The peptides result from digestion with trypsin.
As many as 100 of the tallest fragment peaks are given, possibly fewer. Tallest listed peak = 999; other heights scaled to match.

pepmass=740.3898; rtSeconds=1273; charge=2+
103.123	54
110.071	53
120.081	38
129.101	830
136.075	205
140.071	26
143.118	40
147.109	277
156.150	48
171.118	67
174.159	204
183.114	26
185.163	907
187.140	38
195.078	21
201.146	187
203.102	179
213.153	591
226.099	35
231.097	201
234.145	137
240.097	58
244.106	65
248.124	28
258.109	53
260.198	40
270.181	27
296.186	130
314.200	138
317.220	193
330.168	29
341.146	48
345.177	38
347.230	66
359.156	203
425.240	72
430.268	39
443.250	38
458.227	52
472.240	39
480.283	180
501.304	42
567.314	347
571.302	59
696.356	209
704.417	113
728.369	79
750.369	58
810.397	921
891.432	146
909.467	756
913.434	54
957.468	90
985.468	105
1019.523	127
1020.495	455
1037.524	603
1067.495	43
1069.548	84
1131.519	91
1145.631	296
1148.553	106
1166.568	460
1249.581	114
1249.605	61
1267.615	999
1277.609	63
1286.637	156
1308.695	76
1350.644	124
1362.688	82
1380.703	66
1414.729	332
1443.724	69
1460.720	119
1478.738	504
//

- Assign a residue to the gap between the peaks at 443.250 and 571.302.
  Spacing 128.052 -> glutamine (Q), residue mass 128.059.

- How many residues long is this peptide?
  It has 13 residues.

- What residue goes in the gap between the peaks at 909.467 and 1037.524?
  Here the gap is 128.057, a match for glutamine (Q) with its residue mass of 128.059.

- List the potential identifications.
    VLTEQVNESYGLK | 99%

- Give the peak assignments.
  y1-H2O at 129.101, imm(Y) at 136.075, a2 at 185.163, internal-TE-CO at 203.102, internal-TE at 231.097, internal-EQ-H2O at 240.097, internal-EQ at 258.109, y2 at 260.198, y3 at 317.220, internal-TEQ-H2O at 341.146, internal-TEQ at 359.156, b4-H2O at 425.240, b4 at 443.250, internal-TEQV at 458.227, internal-LTEQ at 472.240, y4 at 480.283, y5 at 567.314, b5 at 571.302, y6 at 696.356, y7 at 810.397, y8 at 909.467, y9-H2O at 1019.523, y9-NH3 at 1020.495, y9 at 1037.524, y10-H2O at 1148.553, y10 at 1166.568, y11-H2O at 1249.605, y11 at 1267.615, y12-H2O at 1362.688, y12 at 1380.703

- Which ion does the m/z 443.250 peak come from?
  That peak, m/z 443.250, is b4: the first 4 residues (VLTE), charge 1+.